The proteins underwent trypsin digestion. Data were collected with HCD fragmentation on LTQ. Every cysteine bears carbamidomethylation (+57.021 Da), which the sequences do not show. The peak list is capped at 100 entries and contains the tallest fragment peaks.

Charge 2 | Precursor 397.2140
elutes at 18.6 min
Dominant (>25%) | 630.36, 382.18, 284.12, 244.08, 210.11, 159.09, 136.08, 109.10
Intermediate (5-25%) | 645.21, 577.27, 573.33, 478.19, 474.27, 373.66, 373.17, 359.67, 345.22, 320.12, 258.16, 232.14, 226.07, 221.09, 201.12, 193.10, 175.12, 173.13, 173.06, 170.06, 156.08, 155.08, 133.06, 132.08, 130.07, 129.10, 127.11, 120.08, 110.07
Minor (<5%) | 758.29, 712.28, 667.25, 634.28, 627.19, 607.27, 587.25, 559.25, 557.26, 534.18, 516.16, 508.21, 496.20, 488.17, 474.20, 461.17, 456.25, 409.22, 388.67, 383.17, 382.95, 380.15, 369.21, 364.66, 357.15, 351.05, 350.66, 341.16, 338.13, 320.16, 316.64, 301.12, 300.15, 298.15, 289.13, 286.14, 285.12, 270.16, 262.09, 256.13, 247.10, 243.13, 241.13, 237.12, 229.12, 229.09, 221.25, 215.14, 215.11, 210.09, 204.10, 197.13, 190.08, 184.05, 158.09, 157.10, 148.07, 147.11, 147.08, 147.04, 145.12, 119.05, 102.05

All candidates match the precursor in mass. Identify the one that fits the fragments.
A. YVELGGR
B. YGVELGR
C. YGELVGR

B = YGVELGR. Matching b and y ions: 3 for A, 8 for B and 5 for C.

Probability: 99%
Marked peaks: {"102.05": "E immonium", "136.08": "Y immonium", "158.09": "y1-NH3", "175.12": "y1", "193.10": "a2", "215.11": "y2-NH3", "221.09": "b2", "232.14": "y2", "300.15": "internal ELG", "320.16": "b3", "345.22": "y3", "456.25": "y4-H2O", "474.27": "y4", "573.33": "y5", "630.36": "y6"}